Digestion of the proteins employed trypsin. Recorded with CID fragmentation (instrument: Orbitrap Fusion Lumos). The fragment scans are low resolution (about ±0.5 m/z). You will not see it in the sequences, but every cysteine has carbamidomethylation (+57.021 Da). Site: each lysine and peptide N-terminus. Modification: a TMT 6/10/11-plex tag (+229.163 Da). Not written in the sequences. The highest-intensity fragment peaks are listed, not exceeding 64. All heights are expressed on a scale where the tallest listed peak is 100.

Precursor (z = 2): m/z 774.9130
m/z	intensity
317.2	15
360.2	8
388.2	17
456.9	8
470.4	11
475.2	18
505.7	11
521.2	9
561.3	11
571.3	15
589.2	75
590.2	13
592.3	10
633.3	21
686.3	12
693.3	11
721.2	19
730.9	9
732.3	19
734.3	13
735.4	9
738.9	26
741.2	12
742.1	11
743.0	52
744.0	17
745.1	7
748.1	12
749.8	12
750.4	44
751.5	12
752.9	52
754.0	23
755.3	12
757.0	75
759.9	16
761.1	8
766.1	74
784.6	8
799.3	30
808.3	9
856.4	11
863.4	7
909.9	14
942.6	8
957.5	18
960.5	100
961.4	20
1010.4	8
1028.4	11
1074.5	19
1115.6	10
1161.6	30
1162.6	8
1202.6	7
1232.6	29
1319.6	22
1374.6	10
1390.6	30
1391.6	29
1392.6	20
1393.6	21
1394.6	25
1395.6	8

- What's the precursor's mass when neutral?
  By the relation M = (m/z − 1.00728) × 2, M is 1547.811 Da.

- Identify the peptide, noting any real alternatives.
  SASNPLGTASSTAR
Certainty: 0.99

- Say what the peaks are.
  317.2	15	b1
360.2	8	a2
388.2	17	b2
456.9	8	?
470.4	11	?
475.2	18	b3
505.7	11	?
521.2	9	y5
561.3	11	a4
571.3	15	b4-18
589.2	75	b4
590.2	13	b4+i
592.3	10	y6
633.3	21	?
686.3	12	b5
693.3	11	y7
721.2	19	?
730.9	9	?
732.3	19	y8-18
734.3	13	?
735.4	9	?
738.9	26	?
741.2	12	?
742.1	11	?
743.0	52	?
744.0	17	?
745.1	7	?
748.1	12	?
749.8	12	?
750.4	44	y8
751.5	12	y8+i
752.9	52	?
754.0	23	?
755.3	12	?
757.0	75	?
759.9	16	?
761.1	8	?
766.1	74	p-18(2+)
784.6	8	?
799.3	30	b6
808.3	9	?
856.4	11	b7
863.4	7	y9
909.9	14	?
942.6	8	?
957.5	18	b8
960.5	100	y10
961.4	20	y10+i
1010.4	8	b9-18
1028.4	11	b9
1074.5	19	y11
1115.6	10	b10
1161.6	30	y12
1162.6	8	y12+i
1202.6	7	b11
1232.6	29	y13
1319.6	22	?
1374.6	10	b13
1390.6	30	?
1391.6	29	?
1392.6	20	?
1393.6	21	?
1394.6	25	?
1395.6	8	?

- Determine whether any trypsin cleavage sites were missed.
  No.

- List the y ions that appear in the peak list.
  y5, y6, y7, y8, y9, y10, y11, y12 and y13.